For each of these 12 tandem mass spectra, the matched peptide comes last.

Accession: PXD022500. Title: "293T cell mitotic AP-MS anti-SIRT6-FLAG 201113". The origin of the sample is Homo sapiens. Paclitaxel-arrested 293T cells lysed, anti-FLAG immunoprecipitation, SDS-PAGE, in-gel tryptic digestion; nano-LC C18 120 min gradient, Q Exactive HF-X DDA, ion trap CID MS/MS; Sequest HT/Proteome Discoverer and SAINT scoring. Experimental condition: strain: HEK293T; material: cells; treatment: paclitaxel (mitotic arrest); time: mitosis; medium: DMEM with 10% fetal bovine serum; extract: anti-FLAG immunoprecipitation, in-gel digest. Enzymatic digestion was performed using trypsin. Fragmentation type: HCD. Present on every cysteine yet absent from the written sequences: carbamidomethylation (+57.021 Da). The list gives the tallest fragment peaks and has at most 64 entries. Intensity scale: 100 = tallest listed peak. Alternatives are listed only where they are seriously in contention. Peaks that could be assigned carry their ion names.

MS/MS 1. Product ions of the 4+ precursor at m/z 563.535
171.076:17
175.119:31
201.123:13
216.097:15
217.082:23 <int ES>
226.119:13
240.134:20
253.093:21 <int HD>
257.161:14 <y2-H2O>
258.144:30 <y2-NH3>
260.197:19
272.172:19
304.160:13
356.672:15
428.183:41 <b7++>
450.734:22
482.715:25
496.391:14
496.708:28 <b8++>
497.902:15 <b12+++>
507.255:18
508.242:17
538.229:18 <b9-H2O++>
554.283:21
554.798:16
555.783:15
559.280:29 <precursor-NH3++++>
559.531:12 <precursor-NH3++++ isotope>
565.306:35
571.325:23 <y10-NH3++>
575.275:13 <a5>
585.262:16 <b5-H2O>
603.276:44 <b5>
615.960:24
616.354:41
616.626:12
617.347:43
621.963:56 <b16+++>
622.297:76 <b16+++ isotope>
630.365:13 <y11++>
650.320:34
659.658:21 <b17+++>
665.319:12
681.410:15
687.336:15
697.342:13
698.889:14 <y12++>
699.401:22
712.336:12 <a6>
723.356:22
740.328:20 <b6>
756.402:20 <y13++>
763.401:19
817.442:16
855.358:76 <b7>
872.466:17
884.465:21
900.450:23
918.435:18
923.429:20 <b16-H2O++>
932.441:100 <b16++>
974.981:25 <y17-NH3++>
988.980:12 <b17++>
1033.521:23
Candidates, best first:
1. REESTHDHTIERPAFGIQK (0.90)

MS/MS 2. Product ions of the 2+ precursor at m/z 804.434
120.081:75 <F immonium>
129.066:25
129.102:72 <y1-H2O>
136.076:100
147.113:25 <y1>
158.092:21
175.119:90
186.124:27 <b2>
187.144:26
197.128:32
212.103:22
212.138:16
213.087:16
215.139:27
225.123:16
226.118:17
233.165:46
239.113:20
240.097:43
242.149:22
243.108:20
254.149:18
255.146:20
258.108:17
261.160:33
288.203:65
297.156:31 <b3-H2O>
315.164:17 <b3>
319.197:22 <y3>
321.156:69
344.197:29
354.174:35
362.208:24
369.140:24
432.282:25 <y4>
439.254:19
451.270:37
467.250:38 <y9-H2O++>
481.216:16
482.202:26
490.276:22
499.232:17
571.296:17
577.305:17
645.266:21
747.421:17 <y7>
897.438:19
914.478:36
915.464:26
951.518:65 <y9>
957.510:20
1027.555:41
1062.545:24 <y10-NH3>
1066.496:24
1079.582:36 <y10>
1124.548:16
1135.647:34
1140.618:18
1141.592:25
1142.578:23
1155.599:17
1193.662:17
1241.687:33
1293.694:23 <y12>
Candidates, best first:
1. GKETLQGFVTDITAK (0.99)

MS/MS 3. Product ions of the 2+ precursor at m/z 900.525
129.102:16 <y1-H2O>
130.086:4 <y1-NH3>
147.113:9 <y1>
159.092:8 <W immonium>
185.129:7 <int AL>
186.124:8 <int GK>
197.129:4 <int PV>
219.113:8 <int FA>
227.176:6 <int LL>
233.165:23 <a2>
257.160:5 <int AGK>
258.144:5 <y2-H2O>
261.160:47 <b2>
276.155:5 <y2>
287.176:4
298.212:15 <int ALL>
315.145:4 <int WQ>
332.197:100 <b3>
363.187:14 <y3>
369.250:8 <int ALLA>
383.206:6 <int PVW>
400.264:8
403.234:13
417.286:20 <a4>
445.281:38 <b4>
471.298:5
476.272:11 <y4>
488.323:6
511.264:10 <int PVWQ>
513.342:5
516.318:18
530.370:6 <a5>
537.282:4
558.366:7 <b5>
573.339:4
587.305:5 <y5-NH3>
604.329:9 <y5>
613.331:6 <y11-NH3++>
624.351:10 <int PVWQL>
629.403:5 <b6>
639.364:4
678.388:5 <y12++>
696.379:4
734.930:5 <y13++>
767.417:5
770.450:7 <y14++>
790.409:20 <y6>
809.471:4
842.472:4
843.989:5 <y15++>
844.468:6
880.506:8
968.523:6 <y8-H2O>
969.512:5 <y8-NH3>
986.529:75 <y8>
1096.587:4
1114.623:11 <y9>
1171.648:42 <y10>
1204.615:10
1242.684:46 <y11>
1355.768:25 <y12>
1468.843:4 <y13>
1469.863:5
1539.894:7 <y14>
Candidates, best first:
1. IFALLAGKPVWQLSEK (0.99)

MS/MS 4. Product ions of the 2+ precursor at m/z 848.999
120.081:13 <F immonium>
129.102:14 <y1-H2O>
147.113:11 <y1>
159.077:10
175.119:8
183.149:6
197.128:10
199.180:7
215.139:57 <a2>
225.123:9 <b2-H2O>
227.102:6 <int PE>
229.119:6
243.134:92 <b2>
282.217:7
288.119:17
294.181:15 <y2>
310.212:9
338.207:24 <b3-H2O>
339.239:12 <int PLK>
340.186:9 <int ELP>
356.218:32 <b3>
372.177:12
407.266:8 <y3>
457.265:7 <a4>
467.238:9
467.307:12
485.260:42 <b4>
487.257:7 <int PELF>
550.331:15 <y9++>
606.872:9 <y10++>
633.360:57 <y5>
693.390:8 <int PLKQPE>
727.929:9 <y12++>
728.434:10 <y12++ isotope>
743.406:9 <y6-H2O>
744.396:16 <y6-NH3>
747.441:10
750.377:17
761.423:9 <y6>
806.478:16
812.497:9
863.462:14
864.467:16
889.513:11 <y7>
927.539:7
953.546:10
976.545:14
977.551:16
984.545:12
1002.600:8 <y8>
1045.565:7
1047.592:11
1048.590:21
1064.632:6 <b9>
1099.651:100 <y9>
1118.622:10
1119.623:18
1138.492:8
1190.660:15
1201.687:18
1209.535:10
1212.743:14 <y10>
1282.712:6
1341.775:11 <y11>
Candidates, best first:
1. EIIELPLKQPELFK (0.99)

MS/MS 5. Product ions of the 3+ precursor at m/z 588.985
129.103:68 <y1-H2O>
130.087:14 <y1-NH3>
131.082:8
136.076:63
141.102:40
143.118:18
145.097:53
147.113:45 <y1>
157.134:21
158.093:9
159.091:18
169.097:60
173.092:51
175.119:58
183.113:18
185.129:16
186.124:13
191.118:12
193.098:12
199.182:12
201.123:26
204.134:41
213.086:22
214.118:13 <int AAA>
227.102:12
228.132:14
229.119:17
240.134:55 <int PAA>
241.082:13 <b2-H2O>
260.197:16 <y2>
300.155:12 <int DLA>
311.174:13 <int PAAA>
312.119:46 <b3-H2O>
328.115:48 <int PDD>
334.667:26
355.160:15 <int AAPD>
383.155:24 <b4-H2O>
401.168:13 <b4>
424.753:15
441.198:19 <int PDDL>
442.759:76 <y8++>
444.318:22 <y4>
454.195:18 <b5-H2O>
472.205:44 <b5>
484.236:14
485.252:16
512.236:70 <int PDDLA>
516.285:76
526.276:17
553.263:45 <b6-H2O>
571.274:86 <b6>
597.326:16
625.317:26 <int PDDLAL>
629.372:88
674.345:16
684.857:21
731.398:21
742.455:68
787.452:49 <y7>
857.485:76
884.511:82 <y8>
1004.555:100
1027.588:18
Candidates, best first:
1. EEAAAVPAAAPDDLALLK (0.90)

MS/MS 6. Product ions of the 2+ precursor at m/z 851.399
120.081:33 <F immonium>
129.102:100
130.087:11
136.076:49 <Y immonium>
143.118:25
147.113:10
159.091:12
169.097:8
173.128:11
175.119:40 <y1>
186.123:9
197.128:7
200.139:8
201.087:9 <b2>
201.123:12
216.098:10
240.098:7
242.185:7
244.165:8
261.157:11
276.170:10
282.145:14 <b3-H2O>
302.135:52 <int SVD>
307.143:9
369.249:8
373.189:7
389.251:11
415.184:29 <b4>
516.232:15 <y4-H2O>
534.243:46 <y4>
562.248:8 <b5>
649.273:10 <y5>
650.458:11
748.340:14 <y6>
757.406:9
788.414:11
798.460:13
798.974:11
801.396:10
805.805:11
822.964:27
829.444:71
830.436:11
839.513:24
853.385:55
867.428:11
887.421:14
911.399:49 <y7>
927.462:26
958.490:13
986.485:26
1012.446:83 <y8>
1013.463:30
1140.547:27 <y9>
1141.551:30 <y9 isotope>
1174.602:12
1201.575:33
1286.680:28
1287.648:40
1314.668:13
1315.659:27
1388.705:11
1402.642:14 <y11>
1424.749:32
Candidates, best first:
1. [Acetyl]-ASVDFKTYVDQACR (0.99)

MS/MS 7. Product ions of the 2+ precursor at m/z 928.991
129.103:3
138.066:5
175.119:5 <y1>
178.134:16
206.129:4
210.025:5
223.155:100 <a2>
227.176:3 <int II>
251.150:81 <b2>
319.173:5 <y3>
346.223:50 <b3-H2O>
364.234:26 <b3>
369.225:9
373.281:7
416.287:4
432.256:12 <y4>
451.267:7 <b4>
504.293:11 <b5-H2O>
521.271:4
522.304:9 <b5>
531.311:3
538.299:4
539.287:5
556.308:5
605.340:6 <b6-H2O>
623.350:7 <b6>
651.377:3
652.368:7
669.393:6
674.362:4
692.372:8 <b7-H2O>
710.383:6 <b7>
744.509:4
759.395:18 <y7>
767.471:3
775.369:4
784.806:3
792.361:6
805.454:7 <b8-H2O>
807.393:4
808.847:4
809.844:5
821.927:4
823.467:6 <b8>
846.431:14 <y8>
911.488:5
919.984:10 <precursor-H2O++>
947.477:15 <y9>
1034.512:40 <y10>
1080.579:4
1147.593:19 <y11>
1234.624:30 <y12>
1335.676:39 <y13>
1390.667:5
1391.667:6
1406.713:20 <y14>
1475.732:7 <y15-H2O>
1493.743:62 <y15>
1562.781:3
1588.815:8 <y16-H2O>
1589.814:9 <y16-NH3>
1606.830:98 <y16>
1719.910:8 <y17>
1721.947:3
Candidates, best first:
1. HIISATSLSTSPTELGSR (0.99)

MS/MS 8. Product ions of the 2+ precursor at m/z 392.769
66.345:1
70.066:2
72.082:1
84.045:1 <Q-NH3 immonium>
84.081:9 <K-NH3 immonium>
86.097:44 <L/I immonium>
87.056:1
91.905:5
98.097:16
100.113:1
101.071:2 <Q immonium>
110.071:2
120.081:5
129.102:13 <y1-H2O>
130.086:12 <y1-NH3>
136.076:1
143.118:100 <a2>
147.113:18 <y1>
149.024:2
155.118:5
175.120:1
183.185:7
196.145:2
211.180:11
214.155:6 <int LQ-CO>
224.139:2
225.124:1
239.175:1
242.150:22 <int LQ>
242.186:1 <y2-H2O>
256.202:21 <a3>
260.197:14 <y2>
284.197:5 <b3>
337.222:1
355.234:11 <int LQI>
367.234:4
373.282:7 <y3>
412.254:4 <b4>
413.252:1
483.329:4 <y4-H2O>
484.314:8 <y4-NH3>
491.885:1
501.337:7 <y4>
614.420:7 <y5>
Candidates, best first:
1. LGLQILK (0.98)

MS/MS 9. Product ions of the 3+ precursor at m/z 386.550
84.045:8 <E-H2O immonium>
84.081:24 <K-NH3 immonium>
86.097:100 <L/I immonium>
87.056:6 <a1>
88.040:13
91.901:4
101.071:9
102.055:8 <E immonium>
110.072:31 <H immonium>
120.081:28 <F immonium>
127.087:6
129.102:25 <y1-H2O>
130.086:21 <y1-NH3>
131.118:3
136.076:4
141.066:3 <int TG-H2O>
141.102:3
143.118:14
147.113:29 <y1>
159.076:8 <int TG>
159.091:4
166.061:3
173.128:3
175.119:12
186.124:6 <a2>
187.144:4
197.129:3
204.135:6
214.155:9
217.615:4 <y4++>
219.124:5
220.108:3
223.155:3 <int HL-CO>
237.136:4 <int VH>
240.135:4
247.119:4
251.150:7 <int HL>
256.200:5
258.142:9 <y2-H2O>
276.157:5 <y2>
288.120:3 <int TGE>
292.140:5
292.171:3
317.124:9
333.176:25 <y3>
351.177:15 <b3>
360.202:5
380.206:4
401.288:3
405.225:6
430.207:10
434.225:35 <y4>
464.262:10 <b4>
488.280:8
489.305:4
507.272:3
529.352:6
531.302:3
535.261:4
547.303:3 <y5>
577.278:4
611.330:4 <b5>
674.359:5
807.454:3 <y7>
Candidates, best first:
1. NVHLFITGEK (0.99)

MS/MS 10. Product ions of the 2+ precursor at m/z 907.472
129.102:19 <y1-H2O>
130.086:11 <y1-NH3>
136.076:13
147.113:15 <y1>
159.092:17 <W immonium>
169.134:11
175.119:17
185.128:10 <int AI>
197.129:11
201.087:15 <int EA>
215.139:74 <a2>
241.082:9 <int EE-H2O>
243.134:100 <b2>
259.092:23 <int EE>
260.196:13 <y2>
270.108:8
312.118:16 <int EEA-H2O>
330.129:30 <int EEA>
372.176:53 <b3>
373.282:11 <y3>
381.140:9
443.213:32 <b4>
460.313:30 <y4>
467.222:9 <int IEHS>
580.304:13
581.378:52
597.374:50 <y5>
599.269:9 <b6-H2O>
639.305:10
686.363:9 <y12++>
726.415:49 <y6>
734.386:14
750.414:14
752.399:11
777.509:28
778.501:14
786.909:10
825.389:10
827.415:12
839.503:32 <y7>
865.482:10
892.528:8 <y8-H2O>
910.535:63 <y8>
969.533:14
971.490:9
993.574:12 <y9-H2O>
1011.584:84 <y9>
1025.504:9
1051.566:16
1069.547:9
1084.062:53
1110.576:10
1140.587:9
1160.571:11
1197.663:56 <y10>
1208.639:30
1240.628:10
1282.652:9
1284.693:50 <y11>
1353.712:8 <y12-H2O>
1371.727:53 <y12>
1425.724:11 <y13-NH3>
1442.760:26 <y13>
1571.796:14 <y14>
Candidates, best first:
1. LEEASSWTAIEHSLLK (0.99)

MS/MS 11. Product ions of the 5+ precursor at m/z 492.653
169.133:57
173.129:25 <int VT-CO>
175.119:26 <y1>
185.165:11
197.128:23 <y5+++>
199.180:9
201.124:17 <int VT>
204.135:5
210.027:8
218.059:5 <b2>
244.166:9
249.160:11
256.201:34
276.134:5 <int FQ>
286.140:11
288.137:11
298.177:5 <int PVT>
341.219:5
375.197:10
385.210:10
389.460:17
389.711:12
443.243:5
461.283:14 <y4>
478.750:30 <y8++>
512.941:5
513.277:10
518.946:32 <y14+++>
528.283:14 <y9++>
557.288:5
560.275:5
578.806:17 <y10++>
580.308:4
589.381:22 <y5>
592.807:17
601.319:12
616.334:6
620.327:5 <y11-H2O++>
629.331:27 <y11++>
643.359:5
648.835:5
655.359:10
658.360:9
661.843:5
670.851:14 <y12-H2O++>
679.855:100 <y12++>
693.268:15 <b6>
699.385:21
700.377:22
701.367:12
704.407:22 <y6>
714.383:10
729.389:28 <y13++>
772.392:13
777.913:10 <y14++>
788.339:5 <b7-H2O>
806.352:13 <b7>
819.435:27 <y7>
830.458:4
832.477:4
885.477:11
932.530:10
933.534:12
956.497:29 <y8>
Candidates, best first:
1. GCFQAEIVPVTTTVHDDKGTKR (0.99)

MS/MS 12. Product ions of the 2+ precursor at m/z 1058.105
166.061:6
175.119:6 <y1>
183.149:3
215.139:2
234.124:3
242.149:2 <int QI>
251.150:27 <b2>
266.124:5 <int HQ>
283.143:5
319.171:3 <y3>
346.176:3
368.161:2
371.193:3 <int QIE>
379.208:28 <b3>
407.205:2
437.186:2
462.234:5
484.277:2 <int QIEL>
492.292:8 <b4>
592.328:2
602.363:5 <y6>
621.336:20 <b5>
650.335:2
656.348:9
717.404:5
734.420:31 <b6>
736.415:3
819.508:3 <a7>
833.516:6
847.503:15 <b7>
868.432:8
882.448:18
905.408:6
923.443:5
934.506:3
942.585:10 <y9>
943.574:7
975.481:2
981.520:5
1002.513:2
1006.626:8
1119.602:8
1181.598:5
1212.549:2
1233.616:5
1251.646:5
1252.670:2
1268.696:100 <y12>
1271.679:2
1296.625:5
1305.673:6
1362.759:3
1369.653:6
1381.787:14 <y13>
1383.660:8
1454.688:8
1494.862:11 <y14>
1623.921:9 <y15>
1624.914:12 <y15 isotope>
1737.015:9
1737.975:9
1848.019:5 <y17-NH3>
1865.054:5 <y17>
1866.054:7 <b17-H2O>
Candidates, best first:
1. IHQIELIPNDQLVAVISGR (0.99)